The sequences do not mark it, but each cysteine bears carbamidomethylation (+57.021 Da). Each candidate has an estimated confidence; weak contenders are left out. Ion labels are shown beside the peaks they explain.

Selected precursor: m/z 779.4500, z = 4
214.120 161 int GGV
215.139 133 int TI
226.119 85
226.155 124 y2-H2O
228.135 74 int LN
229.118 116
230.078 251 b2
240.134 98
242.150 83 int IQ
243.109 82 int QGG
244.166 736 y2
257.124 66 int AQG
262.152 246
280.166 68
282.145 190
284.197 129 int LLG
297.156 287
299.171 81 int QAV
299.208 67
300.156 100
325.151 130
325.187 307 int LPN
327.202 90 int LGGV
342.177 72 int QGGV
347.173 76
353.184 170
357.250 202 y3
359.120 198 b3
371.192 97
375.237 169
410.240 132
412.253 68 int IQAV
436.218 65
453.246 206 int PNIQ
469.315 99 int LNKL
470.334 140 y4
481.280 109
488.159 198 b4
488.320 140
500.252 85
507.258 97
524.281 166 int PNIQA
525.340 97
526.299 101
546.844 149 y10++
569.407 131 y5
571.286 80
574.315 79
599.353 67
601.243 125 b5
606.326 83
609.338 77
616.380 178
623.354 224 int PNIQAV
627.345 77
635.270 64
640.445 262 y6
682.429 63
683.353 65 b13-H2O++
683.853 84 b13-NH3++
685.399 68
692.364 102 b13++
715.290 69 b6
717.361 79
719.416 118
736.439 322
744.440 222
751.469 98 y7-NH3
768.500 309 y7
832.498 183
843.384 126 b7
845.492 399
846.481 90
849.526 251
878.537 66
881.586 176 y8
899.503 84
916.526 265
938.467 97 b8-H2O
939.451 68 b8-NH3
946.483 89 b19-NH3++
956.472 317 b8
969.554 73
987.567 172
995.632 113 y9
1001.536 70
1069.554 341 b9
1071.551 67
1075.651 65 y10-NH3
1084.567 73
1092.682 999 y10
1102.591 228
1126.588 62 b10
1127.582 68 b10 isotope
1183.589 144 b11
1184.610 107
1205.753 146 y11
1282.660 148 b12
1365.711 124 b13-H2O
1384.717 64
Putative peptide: NDEELNKLLGGVTIAQGGVLPNIQAVLLPK selected as M+1
Confidence: 90%
Elemental formula: C139H237N37O43; Share of listed intensity explained: 56%; Precursor neutral mass: 3113.771 Da (M+1 peak)

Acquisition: The sample derives from Homo sapiens. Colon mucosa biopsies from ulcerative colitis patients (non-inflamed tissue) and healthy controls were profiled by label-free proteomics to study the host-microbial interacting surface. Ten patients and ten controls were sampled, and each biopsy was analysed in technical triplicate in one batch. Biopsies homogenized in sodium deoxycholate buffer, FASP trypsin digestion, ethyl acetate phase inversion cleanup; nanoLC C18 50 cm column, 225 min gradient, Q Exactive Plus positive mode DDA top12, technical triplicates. Proteins were subjected to digestion with trypsin. Fragmentation type: HCD.